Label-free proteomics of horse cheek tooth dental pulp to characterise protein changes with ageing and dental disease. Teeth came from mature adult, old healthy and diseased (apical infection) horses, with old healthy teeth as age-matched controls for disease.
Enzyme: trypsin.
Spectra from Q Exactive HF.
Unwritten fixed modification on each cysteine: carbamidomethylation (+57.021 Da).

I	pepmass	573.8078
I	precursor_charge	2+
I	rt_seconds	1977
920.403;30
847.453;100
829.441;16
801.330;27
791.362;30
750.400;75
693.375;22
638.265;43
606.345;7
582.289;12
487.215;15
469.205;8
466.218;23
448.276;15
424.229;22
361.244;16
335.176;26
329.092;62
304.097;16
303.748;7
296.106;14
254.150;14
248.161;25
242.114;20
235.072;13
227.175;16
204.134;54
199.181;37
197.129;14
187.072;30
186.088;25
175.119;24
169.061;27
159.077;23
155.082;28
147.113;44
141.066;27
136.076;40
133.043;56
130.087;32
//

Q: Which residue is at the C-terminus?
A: Lysine, written K.

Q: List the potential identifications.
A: ADLPGSSASLTK
Match probability: 0.90

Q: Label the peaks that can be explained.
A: {"y1-NH3": 130.09, "y1": 147.11, "PG internal": 155.08, "a2": 159.08, "b2-H2O": 169.06, "b2": 187.07, "PGS internal": 242.11, "y2": 248.16, "y3": 361.24, "y9^2": 424.23, "y4": 448.28, "PGSSAS internal": 487.22, "y6": 606.35, "y7": 693.38, "y8": 750.40, "y9-H2O": 829.44, "y9": 847.45}
Likely co-fragmented peptide: EGCYGDMMGK (2+), giving y2 204.13, y3 335.18, y4 466.22, y6 638.27, y7 801.33